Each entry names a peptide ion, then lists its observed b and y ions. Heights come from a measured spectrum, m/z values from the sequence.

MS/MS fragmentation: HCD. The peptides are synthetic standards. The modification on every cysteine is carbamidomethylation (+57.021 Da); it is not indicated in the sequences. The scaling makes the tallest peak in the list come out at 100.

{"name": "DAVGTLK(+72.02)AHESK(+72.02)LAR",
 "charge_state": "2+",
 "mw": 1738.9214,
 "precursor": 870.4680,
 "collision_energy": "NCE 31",
 "masses": [175.119, 187.071, 246.156, 286.140, 343.161, 359.240, 379.208, 444.209, 547.777, 559.356, 592.325, 646.388, 648.867, 699.391, 727.902, 747.894, 775.431, 777.436, 812.954, 828.446, 912.490, 965.505, 983.527, 1094.548, 1183.643, 1296.727, 1397.775, 1454.796],
 "heights": [68, 47, 50, 26, 31, 6, 2, 24, 11, 2, 33, 43, 17, 12, 37, 6, 22, 14, 29, 3, 67, 7, 100, 26, 61, 17, 16, 33],
 "ion": ["y1", "b2", "y2", "b3", "b4", "y3", "b7++", "b5", "b10++", "y4", "y9++", "y5", "y10++", "y11++", "y12++", "b13++", "y6", "y13++", "y14++", "b8", "y7", "b9", "y8", "b10", "y9", "y10", "y11", "y12"]}

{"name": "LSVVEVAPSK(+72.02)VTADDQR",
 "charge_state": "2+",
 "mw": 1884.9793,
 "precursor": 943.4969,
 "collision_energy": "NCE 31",
 "masses": [175.119, 201.123, 300.192, 303.178, 399.260, 418.204, 627.371, 630.315, 677.385, 705.316, 734.898, 804.385, 1188.585, 1259.623, 1358.691, 1487.734],
 "heights": [50, 44, 44, 84, 29, 38, 18, 24, 9, 18, 3, 5, 100, 23, 40, 46],
 "ion": ["y1", "b2", "b3", "y2", "b4", "y3", "b6", "y11++", "b13++", "y6", "b14++", "y7", "y10", "y11", "y12", "y13"]}

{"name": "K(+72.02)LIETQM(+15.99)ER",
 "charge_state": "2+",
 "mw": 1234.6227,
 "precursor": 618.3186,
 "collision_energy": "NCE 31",
 "masses": [175.119, 290.131, 304.162, 314.207, 340.655, 405.177, 427.292, 451.197, 461.719, 466.742, 556.334, 579.255, 680.303, 785.440, 809.346, 922.430, 932.476, 1035.514],
 "heights": [28, 1, 6, 87, 3, 1, 39, 3, 1, 1, 5, 4, 33, 3, 73, 100, 2, 27],
 "ion": ["y1", "y4++", "y2", "b2", "y5++", "y6++", "b3", "y3", "y7++", "b7++", "b4", "y4", "y5", "b6", "y6", "y7", "b7", "y8"]}

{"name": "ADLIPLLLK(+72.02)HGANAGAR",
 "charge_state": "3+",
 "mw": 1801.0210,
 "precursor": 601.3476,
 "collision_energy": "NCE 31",
 "masses": [175.119, 187.071, 300.155, 303.178, 374.215, 413.239, 477.249, 510.292, 533.791, 559.295, 590.333, 616.316, 622.374, 646.875, 695.402, 736.460, 751.944, 753.375, 814.462, 953.491, 1066.575, 1179.659],
 "heights": [36, 15, 95, 5, 3, 3, 10, 1, 8, 8, 12, 41, 2, 21, 100, 1, 3, 33, 3, 27, 11, 4],
 "ion": ["y1", "b2", "b3", "y3", "y4", "b4", "y9++", "b5", "y10++", "y6", "y11++", "y7", "b11++", "y12++", "y13++", "b7", "y14++", "y8", "b16++", "y9", "y10", "y11"]}

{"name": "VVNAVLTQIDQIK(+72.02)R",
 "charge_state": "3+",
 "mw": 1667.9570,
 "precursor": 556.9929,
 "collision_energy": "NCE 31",
 "masses": [175.119, 199.144, 308.692, 313.187, 375.235, 384.224, 422.748, 488.319, 537.301, 593.843, 596.377, 616.378, 697.424, 731.405, 785.452, 825.483, 844.489, 938.567, 972.547, 1053.594, 1073.595, 1186.679, 1285.747],
 "heights": [39, 36, 5, 20, 28, 41, 2, 30, 1, 4, 15, 43, 5, 100, 1, 3, 44, 1, 15, 1, 19, 12, 4],
 "ion": ["y1", "b2", "y4++", "b3", "y2", "b4", "y6++", "y3", "y8++", "y9++", "b6", "y4", "b7", "y5", "y13++", "b8", "y6", "b9", "y7", "b10", "y8", "y9", "y10"]}

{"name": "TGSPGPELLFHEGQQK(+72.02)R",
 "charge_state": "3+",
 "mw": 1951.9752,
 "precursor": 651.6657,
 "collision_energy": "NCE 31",
 "masses": [159.076, 175.119, 246.108, 400.183, 409.212, 477.741, 551.275, 607.817, 688.374, 728.881, 739.362, 777.407, 805.918, 817.416, 852.446, 854.444, 897.960, 954.475, 1101.544],
 "heights": [58, 100, 15, 2, 17, 8, 3, 11, 8, 4, 12, 21, 50, 10, 3, 20, 12, 14, 9],
 "ion": ["b2", "y1", "b3", "b5", "y6++", "y7++", "y8++", "y9++", "y5", "y11++", "b8", "y12++", "y13++", "y6", "b9", "y14++", "y15++", "y7", "y8"]}

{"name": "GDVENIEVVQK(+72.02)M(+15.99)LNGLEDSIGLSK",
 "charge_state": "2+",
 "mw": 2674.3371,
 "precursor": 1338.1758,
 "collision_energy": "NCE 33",
 "masses": [147.113, 234.145, 272.124, 347.229, 401.167, 404.250, 515.210, 517.334, 604.366, 628.294, 719.393, 757.336, 848.436, 856.405, 955.473, 1018.542, 1132.584, 1245.668, 1819.947],
 "heights": [23, 56, 46, 20, 17, 100, 32, 37, 55, 55, 40, 29, 38, 39, 19, 60, 64, 39, 22],
 "ion": ["y1", "y2", "b3", "y3", "b4", "y4", "b5", "y5", "y6", "b6", "y7", "b7", "y8", "b8", "b9", "y10", "y11", "y12", "y16"]}

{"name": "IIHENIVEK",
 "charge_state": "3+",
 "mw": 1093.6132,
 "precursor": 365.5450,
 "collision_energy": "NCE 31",
 "masses": [147.113, 182.621, 188.116, 227.175, 244.658, 247.142, 276.155, 301.679, 304.164, 364.234, 366.200, 375.224, 410.240, 434.730, 491.272, 493.277, 602.351, 607.320, 720.404, 731.393, 868.452],
 "heights": [55, 1, 2, 2, 1, 2, 15, 1, 9, 5, 100, 24, 1, 32, 23, 3, 3, 19, 6, 12, 1],
 "ion": ["y1", "b3++", "y3++", "b2", "y4++", "b4++", "y2", "y5++", "b5++", "b3", "y6++", "y3", "b7++", "y7++", "y8++", "b4", "y5", "b5", "b6", "y6", "y7"]}